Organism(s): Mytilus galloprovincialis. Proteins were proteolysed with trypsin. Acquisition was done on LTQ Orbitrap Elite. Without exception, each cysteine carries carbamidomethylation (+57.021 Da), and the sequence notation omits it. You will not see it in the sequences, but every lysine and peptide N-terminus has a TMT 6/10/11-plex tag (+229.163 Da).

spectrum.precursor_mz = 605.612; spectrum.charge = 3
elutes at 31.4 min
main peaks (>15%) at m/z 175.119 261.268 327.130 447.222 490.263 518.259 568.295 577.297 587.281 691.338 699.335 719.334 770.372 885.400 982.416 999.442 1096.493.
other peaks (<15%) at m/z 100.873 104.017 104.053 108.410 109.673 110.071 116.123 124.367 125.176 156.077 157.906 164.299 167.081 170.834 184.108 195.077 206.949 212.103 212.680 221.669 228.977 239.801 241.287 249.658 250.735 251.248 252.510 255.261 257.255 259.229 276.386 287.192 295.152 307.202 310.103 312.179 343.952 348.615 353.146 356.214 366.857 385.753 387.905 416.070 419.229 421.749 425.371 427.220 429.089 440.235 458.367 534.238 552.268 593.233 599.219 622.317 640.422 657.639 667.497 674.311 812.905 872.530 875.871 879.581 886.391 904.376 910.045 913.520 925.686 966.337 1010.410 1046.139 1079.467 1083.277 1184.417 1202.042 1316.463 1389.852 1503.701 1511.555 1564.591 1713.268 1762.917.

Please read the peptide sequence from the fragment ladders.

The precursor ion (m/z 605.612, charge 3+) has a neutral mass of 1813.814 Da.

y-ion series, C-terminus onward, starting at 19.018 (water plus a proton):
y1 175.119: +156.101 = R
y2 312.179: +137.060 = H
y3 440.235: +128.056 = Q
y4 568.295: +128.060 = Q
y5 699.335: +131.040 = M
y6 770.372: +71.037 = A
y7 885.400: +115.028 = D
y8 999.442: +114.042 = N
y9 1096.493: +97.051 = P
Gap from the last y ion to MH+: 718.33 = a gap, left open

b series (read from the N-terminus; start 1.007, a proton):
b1 287.192: +286.185 = G with the terminal +229.16
b2 447.222: +160.030 = C(+57.02)
b3 518.259: +71.037 = A
b5 719.334: +201.075 = a gap consistent with N + S

The steps fix GCA<gap 201.075>PNDAMQQHR, where a mass stands for residues that they leave open.

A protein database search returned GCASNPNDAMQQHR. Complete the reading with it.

201.075: SN, 201.075 by calculation
The peptide's calculated mass is 1813.815 Da.

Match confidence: 99%
What each peak is: 175.119 is y(1), 312.179 is y(2), 440.235 is y(3), 568.295 is y(4), 699.335 is y(5), 770.372 is y(6), 885.400 is y(7), 999.442 is y(8), 1096.493 is y(9), 287.192 is b(1), 447.222 is b(2), 518.259 is b(3), 719.334 is b(5), 295.152 is y(2)-NH3, 982.416 is y(8)-NH3, 1079.467 is y(9)-NH3, 587.281 is b(4)-H2O, 419.229 is a(2), 490.263 is a(3), 691.338 is a(5), 184.108 is NP-CO internal, 212.103 is NP internal, 327.130 is PND internal, 104.053 is imm(M), 110.071 is imm(H)